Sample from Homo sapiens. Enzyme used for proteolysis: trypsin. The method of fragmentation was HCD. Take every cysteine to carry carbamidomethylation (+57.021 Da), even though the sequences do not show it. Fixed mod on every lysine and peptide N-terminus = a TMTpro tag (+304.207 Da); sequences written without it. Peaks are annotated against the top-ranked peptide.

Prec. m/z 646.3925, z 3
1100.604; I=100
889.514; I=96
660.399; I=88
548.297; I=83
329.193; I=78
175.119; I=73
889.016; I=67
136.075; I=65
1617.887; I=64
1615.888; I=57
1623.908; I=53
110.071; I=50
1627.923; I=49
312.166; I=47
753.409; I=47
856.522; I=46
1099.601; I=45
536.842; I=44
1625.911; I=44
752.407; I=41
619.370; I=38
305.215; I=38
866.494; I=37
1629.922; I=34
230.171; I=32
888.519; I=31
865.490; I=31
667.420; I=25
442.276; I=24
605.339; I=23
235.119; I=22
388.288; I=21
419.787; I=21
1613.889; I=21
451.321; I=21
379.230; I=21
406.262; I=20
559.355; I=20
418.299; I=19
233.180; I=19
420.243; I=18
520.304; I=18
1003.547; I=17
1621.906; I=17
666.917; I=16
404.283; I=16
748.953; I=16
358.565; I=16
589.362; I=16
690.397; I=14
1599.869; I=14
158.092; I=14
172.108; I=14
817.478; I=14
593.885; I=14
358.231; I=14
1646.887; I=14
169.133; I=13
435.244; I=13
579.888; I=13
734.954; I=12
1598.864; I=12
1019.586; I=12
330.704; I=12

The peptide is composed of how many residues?
Peptide length = 11 residues.

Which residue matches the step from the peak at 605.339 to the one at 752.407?
The step is 147.068; phenylalanine (F) has residue mass 147.068 and matches it.

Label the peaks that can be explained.
  175.119 y(1) +R
  329.193 y(3) +PG
  442.276 y(4) +I
  605.339 y(5) +Y
  752.407 y(6) +F
  865.490 y(7) +L
  1099.601 y(9) +PH
  406.262 b(1) +T
  419.787 b(2)^2 +K
  536.842 b(4)^2 +PH
  666.917 b(6)^2 +LF
  158.092 y(1)-17
  312.166 y(3)-17
  667.420 int. KPH
  110.071 Imm-H
  136.075 Imm-Y
  305.215 intact tag

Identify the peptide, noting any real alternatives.
TKPHLFYIPGR
Estimated probability: 99%